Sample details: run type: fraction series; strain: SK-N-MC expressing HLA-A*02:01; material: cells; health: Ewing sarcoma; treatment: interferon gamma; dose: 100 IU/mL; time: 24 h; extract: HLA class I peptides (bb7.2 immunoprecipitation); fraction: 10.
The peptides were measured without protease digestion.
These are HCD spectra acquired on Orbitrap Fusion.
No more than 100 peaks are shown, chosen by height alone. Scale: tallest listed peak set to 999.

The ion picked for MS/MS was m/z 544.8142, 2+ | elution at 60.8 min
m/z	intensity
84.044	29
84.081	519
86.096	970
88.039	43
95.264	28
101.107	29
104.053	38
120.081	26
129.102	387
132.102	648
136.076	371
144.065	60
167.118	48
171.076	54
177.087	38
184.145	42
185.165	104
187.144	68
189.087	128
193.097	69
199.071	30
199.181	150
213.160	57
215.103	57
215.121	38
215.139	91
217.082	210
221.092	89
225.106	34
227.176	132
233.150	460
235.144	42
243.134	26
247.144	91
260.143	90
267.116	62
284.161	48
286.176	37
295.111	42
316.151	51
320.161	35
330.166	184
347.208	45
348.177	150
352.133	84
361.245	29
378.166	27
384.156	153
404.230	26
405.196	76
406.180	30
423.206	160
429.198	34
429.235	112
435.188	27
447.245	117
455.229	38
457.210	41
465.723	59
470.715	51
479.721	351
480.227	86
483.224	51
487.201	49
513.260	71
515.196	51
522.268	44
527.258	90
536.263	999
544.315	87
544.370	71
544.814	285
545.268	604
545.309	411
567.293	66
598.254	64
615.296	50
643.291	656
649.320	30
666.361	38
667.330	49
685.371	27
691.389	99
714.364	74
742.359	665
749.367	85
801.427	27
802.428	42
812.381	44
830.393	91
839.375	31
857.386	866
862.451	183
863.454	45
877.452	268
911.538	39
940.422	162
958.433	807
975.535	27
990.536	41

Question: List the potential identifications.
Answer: ILISDADTKL (prob. 85%); or ILISDADKTL (prob. 5%)
The order of two neighbouring residues is in doubt.

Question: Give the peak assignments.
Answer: [(84.081, "immonium K-NH3"), (86.096, "immonium L/I"), (88.039, "immonium D"), (101.107, "immonium K"), (132.102, "y1"), (199.181, "a2"), (227.176, "b2"), (361.245, "y3"), (544.814, "prec++"), (749.367, "y7"), (862.451, "y8"), (863.454, "y8 isotope"), (975.535, "y9")]
Apparently also in the isolation window: KMYGYVDTL/2 at m/z 545.27, with y2 233.150, b2 260.143, y3 348.177, b3 423.206, y4 447.245, b4 480.227, b5 643.291, y6 667.330, b6 742.359, y7 830.393, b7 857.386, b8 958.433